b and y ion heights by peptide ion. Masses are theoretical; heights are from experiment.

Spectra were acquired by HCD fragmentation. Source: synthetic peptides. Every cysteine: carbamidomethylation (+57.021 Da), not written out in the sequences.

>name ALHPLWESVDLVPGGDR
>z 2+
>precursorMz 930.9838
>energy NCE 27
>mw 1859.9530
175.1190 = 6.32 (y1)
185.1284 = 0.76 (b2)
290.1459 = 1.02 (y2)
322.1874 = 100.00 (b3)
404.1888 = 1.35 (y4)
419.2401 = 2.30 (b4)
501.2416 = 40.97 (y5)
532.3242 = 9.42 (b5)
600.3100 = 6.05 (y6)
665.3253 = 0.87 (y12++)
713.3940 = 14.75 (y7)
718.4035 = 6.59 (b6)
770.3937 = 9.35 (y14++)
828.4210 = 7.78 (y8)
838.9232 = 24.77 (y15++)
847.4461 = 5.42 (b7)
895.4652 = 0.98 (y16++)
927.4894 = 4.01 (y9)
934.4781 = 1.49 (b8)
1014.5214 = 10.67 (y10)
1033.5465 = 1.50 (b9)
1143.5641 = 10.98 (y11)
1148.5735 = 4.21 (b10)
1261.6576 = 3.96 (b11)
1329.6433 = 11.32 (y12)
1360.7260 = 10.24 (b12)
1442.7274 = 4.61 (y13)
1539.7802 = 56.10 (y14)
1686.8486 = 1.23 (b16)

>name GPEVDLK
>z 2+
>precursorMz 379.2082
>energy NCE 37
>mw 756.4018
147.1128 = 88.09 (y1)
155.0815 = 48.27 (b2)
260.1969 = 100.00 (y2)
284.1241 = 14.25 (b3)
350.6974 = 2.35 (y6++)
375.2238 = 25.81 (y3)
474.2922 = 13.16 (y4)
603.3348 = 19.14 (y5)
700.3876 = 0.31 (y6)

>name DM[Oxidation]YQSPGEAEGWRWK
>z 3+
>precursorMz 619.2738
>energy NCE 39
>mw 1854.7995
147.1128 = 21.50 (y1)
263.0696 = 91.60 (b2)
333.1921 = 15.08 (y2)
366.7007 = 9.15 (y5++)
426.1329 = 13.37 (b3)
431.2219 = 4.55 (y6++)
466.7405 = 8.94 (y7++)
489.2932 = 19.75 (y3)
531.2618 = 5.25 (y8++)
554.1915 = 2.14 (b4)
559.7725 = 11.14 (y9++)
608.2989 = 52.20 (y10++)
641.2236 = 4.16 (b5)
651.8149 = 16.16 (y11++)
675.3726 = 12.89 (y4)
732.3940 = 100.00 (y5)
861.4366 = 55.66 (y6)
932.4737 = 68.46 (y7)
1061.5164 = 20.13 (y8)
1118.5377 = 49.88 (y9)
1215.5906 = 54.35 (y10)
1302.6226 = 27.20 (y11)

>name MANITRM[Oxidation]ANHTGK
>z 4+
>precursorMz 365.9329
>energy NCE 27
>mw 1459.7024
147.1128 = 17.16 (y1)
203.0849 = 15.94 (b2)
204.1343 = 32.23 (y2)
221.6241 = 11.85 (y4++)
305.1819 = 47.92 (y3)
314.1641 = 3.81 (y6++)
344.5066 = 6.32 (y9+++)
382.2012 = 14.54 (y10+++)
420.2155 = 17.15 (y11+++)
442.2408 = 17.64 (y4)
443.8946 = 8.89 (y12+++)
465.7323 = 11.62 (y8++)
516.2562 = 100.00 (y9++)
556.2838 = 11.22 (y5)
572.7982 = 80.37 (y10++)
627.3209 = 3.13 (y6)
629.8197 = 58.40 (y11++)
774.3563 = 3.29 (y7)

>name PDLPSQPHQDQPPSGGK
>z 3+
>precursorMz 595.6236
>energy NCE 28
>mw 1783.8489
147.1128 = 1.23 (y1)
204.1343 = 0.72 (y2)
213.0870 = 55.62 (b2)
261.1557 = 1.66 (y3)
326.1711 = 24.52 (b3)
348.1878 = 0.67 (y4)
423.2238 = 1.97 (b4)
436.7167 = 2.29 (b8++)
445.2405 = 3.75 (y5)
457.2223 = 0.49 (y9++)
500.7460 = 1.53 (b9++)
510.2558 = 0.56 (b5)
525.7518 = 2.08 (y10++)
542.2933 = 15.86 (y6)
558.2595 = 1.81 (b10++)
574.2782 = 13.89 (y11++)
622.2888 = 1.97 (b11++)
638.3074 = 4.34 (y12++)
638.3144 = 4.34 (b6)
670.3519 = 9.95 (y7)
681.8235 = 7.71 (y13++)
730.3499 = 100.00 (y14++)
785.3788 = 3.90 (y8)
786.8919 = 28.56 (y15++)
791.3682 = 1.69 (b15++)
844.4053 = 20.03 (y16++)
872.4261 = 0.66 (b8)
913.4374 = 3.65 (y9)
1050.4963 = 1.55 (y10)
1147.5491 = 9.17 (y11)

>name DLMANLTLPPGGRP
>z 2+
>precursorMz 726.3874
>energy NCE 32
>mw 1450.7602
116.0706 = 0.56 (y1)
229.1183 = 15.08 (b2)
272.1717 = 0.61 (y2)
329.1932 = 0.87 (y3)
360.1588 = 10.36 (b3)
386.2146 = 1.10 (y4)
431.1959 = 4.88 (b4)
483.2674 = 8.26 (y5)
545.2388 = 3.34 (b5)
580.3202 = 100.00 (y6)
658.3229 = 6.30 (b6)
693.4042 = 18.44 (y7)
759.3705 = 2.01 (b7)
794.4519 = 34.35 (y8)
872.4546 = 1.04 (b8)
907.5359 = 9.84 (y9)
1021.5789 = 14.48 (y10)
1092.6160 = 11.55 (y11)
1223.6565 = 2.15 (y12)

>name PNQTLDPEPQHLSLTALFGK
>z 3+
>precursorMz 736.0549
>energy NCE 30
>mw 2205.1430
147.1128 = 9.17 (y1)
204.1343 = 18.85 (y2)
212.1030 = 37.67 (b2)
268.1656 = 2.01 (y5++)
340.1616 = 31.42 (b3)
351.2027 = 20.95 (y3)
441.2092 = 14.04 (b4)
464.2867 = 5.31 (y4)
535.3239 = 5.31 (y5)
543.8190 = 18.23 (y10++)
554.2933 = 7.39 (b5)
629.2966 = 7.42 (b11++)
636.3715 = 7.29 (y6)
656.3746 = 70.75 (y12++)
669.3203 = 42.80 (b6)
685.8386 = 2.65 (b12++)
749.4556 = 3.22 (y7)
769.4223 = 100.00 (y14++)
826.9358 = 20.72 (y15++)
836.4876 = 21.15 (y8)
871.9390 = 4.20 (b16++)
883.4778 = 14.01 (y16++)
934.0016 = 16.83 (y17++)
949.5717 = 13.17 (y9)
998.0309 = 12.16 (y18++)
1055.0524 = 7.11 (y19++)
1086.6306 = 9.91 (y10)
1311.7419 = 9.33 (y12)
1537.8373 = 4.29 (y14)

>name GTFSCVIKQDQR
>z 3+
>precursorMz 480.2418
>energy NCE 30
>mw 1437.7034
159.0764 = 28.59 (b2)
175.1190 = 19.40 (y1)
303.1775 = 100.00 (y2)
337.6826 = 9.83 (y5++)
394.2247 = 2.53 (y6++)
418.2045 = 5.19 (y3)
443.7589 = 4.64 (y7++)
523.7742 = 27.88 (y8++)
546.2631 = 31.10 (y4)
567.2902 = 85.60 (y9++)
640.8244 = 94.58 (y10++)
674.3580 = 35.72 (y5)
787.4421 = 29.47 (y6)
886.5105 = 15.17 (y7)

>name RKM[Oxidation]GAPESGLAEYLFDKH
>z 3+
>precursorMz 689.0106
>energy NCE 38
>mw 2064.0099
156.0768 = 100.00 (y1)
245.1337 = 1.46 (b4++)
280.6523 = 3.41 (b5++)
284.1717 = 20.80 (y2)
329.1787 = 2.85 (b6++)
330.1792 = 1.57 (y5++)
393.7000 = 4.37 (b7++)
399.1987 = 12.89 (y3)
411.7109 = 2.22 (y6++)
432.2387 = 2.00 (b3)
437.2160 = 2.97 (b8++)
465.7267 = 19.19 (b9++)
489.2602 = 2.32 (b4)
522.2687 = 7.26 (b10++)
546.2671 = 18.62 (y4)
557.7873 = 4.53 (b11++)
560.2973 = 13.11 (b5)
622.3086 = 4.43 (b12++)
659.3511 = 11.30 (y5)
760.3823 = 1.23 (b14++)
786.3927 = 6.37 (b7)
822.4145 = 8.18 (y6)
873.4247 = 1.48 (b8)
930.4462 = 18.87 (b9)
1022.4942 = 5.66 (y8)
1043.5303 = 2.49 (b10)
1243.6100 = 1.83 (b12)

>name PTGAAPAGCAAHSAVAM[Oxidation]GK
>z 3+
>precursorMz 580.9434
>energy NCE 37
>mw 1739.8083
147.1128 = 36.38 (y1)
199.1077 = 60.84 (b2)
204.1343 = 53.08 (y2)
256.1292 = 50.34 (b3)
327.1663 = 59.03 (b4)
351.1697 = 38.60 (y3)
398.2034 = 30.88 (b5)
408.7053 = 18.42 (y8++)
422.2068 = 46.24 (y4)
521.2752 = 17.97 (y5)
559.7577 = 7.65 (y11++)
575.2589 = 11.20 (b13++)
588.2684 = 25.42 (y12++)
592.3123 = 23.56 (y6)
623.7870 = 20.80 (y13++)
672.3134 = 100.00 (y14++)
679.3444 = 40.94 (y7)
707.8319 = 32.50 (y15++)
771.8612 = 8.48 (y17++)
816.4033 = 34.25 (y8)
887.4404 = 17.02 (y9)
958.4775 = 17.32 (y10)
1175.5295 = 17.26 (y12)
1343.6195 = 26.59 (y14)

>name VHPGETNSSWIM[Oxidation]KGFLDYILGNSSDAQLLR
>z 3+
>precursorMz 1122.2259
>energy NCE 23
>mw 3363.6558
167.5973 = 2.13 (b3++)
175.1190 = 11.49 (y1)
237.1346 = 100.00 (b2)
401.2871 = 3.32 (y3)
600.3828 = 8.21 (y5)
715.4097 = 3.36 (y6)
802.4418 = 6.35 (y7)
889.4738 = 5.15 (y8)
900.9406 = 8.33 (b16++)
958.4540 = 12.87 (b17++)
1003.5167 = 10.64 (y9)
1039.9857 = 5.49 (b18++)
1060.5382 = 35.35 (y10)
1096.5277 = 19.58 (b19++)
1173.6222 = 24.34 (y11)
1181.5804 = 12.18 (b21++)
1208.5695 = 5.52 (b11)
1286.7063 = 6.77 (y12)
1564.7715 = 23.16 (y28++)
1564.7965 = 23.16 (y14)

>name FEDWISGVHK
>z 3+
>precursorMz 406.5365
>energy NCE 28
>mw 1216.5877
147.1128 = 10.76 (y1)
220.6344 = 2.36 (y4++)
264.1505 = 17.22 (y5++)
277.1183 = 18.79 (b2)
284.1717 = 26.46 (y2)
383.2401 = 3.04 (y3)
392.1452 = 38.55 (b3)
413.7321 = 5.32 (y7++)
440.2616 = 26.32 (y4)
471.2456 = 10.60 (y8++)
527.2936 = 100.00 (y5)
535.7669 = 5.95 (y9++)
578.2245 = 9.93 (b4)
640.3777 = 21.24 (y6)
826.4570 = 4.23 (y7)